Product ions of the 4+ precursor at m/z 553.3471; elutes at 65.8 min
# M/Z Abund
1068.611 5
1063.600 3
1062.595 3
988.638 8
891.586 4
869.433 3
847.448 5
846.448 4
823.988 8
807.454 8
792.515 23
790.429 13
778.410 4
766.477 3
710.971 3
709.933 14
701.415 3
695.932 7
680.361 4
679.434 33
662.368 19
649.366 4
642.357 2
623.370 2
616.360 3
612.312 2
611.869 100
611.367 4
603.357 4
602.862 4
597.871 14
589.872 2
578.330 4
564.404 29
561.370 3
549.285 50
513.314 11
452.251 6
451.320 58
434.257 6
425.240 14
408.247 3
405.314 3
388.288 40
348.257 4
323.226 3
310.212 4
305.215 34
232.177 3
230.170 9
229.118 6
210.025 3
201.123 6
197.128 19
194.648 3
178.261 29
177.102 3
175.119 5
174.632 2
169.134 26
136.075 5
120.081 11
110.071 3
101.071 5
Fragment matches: y1 at 451.320, y2 at 564.404, y3 at 679.434, y4 at 792.515, y5 at 891.586, y6 at 988.638, y7(2+) at 710.971, b1 at 434.257, b2 at 549.285, b3 at 662.368, b4 at 790.429, b5(2+) at 611.869, b7(2+) at 709.933, b8(2+) at 766.477, b9(2+) at 823.988, b5-H2O(2+) at 602.862, b5-NH3(2+) at 603.357, b7-NH3(2+) at 701.415, internal PV-CO at 169.134, internal PV at 197.128, internal DL-CO at 201.123, internal DL at 229.118, internal PVL at 310.212, internal PVLD at 425.240, internal QK[TMTpro] at 561.370, Q immonium at 101.071, whole tag at 305.215
Matches: {"[TMTpro]-EDLQK[TMTpro]PVLDLK[TMTpro]": "confident"}
Molecular formula: C82[13C]21H175N17[15N]6O28
Calculated mass: 2209.3504 Da
Precursor mass error: +4.0 ppm
From protein: Titin (Ttn, A2ASS6)
Species: Mus musculus
Measured neutral mass: 2209.359 Da
Order taken from the database: none

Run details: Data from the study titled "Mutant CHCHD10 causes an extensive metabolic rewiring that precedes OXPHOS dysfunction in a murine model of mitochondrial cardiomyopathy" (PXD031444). Taxon: Mus musculus. Sample details: material: heart. The proteins had been digested by trypsin. Spectra were recorded on Orbitrap Fusion Lumos using HCD fragmentation.